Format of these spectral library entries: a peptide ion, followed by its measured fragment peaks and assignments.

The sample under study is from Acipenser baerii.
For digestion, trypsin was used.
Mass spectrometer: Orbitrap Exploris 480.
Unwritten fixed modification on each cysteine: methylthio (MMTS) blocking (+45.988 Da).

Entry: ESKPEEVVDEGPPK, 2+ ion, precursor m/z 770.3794
110.071 → 1; 129.102 → 75 "y1-H2O"; 147.112 → 1 "y1"; 171.076 → 1; 199.087 → 2; 216.134 → 11 "int. SK";
227.103 → 3 "int. PE"; 244.166 → 4 "y2"; 309.154 → 4; 327.167 → 4 "b3-H2O"; 341.219 → 11 "y3"; 356.145 → 3 "int. PEE";
398.240 → 12 "y4"; 455.216 → 3 "int. PEEV"; 527.282 → 12 "y5"; 642.312 → 9 "y6"; 650.335 → 4; 655.403 → 4;
669.308 → 2 "int. PEEVVD"; 741.379 → 12 "y7"; 781.371 → 2 "b7-H2O"; 798.361 → 3; 840.447 → 9 "y8"; 969.489 → 10 "y9";
995.463 → 2 "b9-H2O"; 1098.535 → 8 "y10"; 1177.573 → 3 "y11-H2O"; 1195.584 → 100 "y11"; 1305.655 → 2; 1323.679 → 14 "y12";
1354.756 → 2; 1410.718 → 3 "y13"; 1503.748 → 5; 1521.745 → 27
Certainty: very strong

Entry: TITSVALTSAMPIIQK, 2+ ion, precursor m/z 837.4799
101.070 → 4 "imm. Q"; 110.071 → 2; 136.076 → 12; 143.118 → 2; 147.113 → 9 "y1"; 159.102 → 3;
171.091 → 9; 175.119 → 1; 183.145 → 7; 187.139 → 64; 189.082 → 4; 197.129 → 2 "b2-H2O";
211.144 → 9 "int. PI"; 215.133 → 49; 218.150 → 2; 237.122 → 5; 240.138 → 3; 242.143 → 8;
254.138 → 3; 258.146 → 17 "y2-NH3"; 259.163 → 3; 260.145 → 4; 266.130 → 5; 270.148 → 19;
275.171 → 15 "y2"; 280.101 → 2; 284.170 → 3; 286.130 → 15; 288.156 → 10 "int. TSV"; 294.086 → 4;
296.221 → 3; 298.170 → 8; 316.188 → 11 "b3"; 324.227 → 8 "int. PII"; 333.176 → 2; 341.192 → 8;
353.187 → 5; 355.200 → 2; 357.201 → 3; 359.191 → 10 "int. TSVA"; 367.197 → 18; 371.196 → 6;
383.230 → 3; 388.255 → 22 "y3"; 403.220 → 7 "b4"; 424.222 → 4; 436.256 → 4; 438.238 → 3;
442.228 → 6; 452.286 → 11 "int. PIIQ"; 454.268 → 8; 456.278 → 3; 466.267 → 12; 472.276 → 5;
484.276 → 16 "b5-H2O"; 502.282 → 4 "b5"; 519.289 → 3; 537.304 → 13; 555.314 → 21 "b6-H2O"; 573.309 → 11;
581.371 → 5 "y5-NH3"; 583.326 → 4; 598.392 → 100 "y5"; 650.384 → 4; 668.394 → 6 "b7-H2O"; 696.364 → 4;
714.386 → 7; 727.406 → 3; 729.434 → 27 "y6"; 769.409 → 26; 800.469 → 18 "y7"; 887.505 → 34 "y8";
945.350 → 6; 988.550 → 60 "y9"; 1101.636 → 40 "y10"; 1154.668 → 5 "y11-H2O"; 1172.674 → 62 "y11"; 1189.448 → 11;
1271.750 → 11 "y12"; 1288.522 → 6; 1358.776 → 8 "y13"; 1459.825 → 11 "y14"; 1610.829 → 12; 1613.866 → 4;
1629.867 → 15; 1655.878 → 9; 1673.873 → 46
Certainty: very strong